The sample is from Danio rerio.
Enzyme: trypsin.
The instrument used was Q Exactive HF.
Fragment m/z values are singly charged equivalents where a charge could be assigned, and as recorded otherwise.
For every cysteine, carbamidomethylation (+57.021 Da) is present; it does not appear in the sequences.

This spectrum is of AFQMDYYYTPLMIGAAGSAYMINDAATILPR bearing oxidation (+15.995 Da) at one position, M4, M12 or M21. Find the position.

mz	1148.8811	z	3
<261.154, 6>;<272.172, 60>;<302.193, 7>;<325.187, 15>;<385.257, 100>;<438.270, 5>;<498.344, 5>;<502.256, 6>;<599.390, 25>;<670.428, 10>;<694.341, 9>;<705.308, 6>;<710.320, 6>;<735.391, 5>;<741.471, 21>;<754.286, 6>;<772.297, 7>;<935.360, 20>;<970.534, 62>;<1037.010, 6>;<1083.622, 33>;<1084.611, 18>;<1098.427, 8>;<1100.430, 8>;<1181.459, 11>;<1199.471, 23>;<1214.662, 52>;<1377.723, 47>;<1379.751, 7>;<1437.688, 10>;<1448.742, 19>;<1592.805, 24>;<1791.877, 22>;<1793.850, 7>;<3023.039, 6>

Fits M4, not M12: b7 at 935.360, b8 at 1098.427 and b9 at 1199.471. There is a fit between y11 at 1214.662, y12 at 1377.723 and y15 at 1592.805 and M4, and none between y11 at 1214.662, y12 at 1377.723 and y15 at 1592.805 and M21. Site assignment: M4 (AFQM(ox)DYYYTPLMIGAAGSAYMINDAATILPR).

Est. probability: 99%
Annotation: y2 (272.17), y3 (385.26), y4 (498.34), y5 (599.39), y6 (670.43), y7 (741.47), b6-H2O (754.29), b6 (772.30), b7 (935.36), y9 (970.53), y10 (1083.62), b8 (1098.43), b9-H2O (1181.46), b9 (1199.47), y11 (1214.66), y12 (1377.72), y13 (1448.74), y15 (1592.81)